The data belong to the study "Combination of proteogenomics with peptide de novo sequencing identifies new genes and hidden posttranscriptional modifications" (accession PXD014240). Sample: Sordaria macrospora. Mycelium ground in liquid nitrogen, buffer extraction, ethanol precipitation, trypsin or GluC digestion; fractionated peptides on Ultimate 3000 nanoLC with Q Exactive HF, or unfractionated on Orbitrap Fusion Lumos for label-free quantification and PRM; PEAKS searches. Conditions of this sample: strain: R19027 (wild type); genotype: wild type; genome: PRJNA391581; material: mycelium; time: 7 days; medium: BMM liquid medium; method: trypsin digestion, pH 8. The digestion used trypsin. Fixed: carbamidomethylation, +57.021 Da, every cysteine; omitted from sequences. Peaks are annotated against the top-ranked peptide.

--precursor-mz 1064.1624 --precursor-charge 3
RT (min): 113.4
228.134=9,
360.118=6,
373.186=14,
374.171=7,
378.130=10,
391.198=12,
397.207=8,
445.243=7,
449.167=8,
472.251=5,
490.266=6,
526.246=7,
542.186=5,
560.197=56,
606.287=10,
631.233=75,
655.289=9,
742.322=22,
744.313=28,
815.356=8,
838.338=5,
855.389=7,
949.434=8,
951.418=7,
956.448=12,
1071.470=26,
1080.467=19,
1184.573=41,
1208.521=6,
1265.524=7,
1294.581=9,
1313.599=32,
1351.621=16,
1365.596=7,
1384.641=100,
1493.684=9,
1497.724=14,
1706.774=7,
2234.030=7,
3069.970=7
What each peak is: 606.287 -> y(5); 949.434 -> y(8) +DEV; 1080.467 -> y(9) +M; 1294.581 -> y(11) +TL; 1493.684 -> y(14) +GAA; 228.134 -> b(2) +QV; 391.198 -> b(3) +Y; 490.266 -> b(4) +V; 373.186 -> b(3)-H2O; 374.171 -> b(3)-NH3; 472.251 -> b(4)-H2O; 655.289 -> b(11)-H2O^2; 1384.641 -> b(25)-NH3^2
Leading candidate: QVYVPPFDHEDIWAGAATLMDEVAEQMK (prob. 0.90)
Molecular formula: C143H212N34O45S2 | Calculated monoisotopic mass: 3189.4787 Da | Protein match: L-serine ammonia-lyase (SMACR_02611, A0A8S9A864) | Position in protein: 156-183 | Taxon: Sordaria macrospora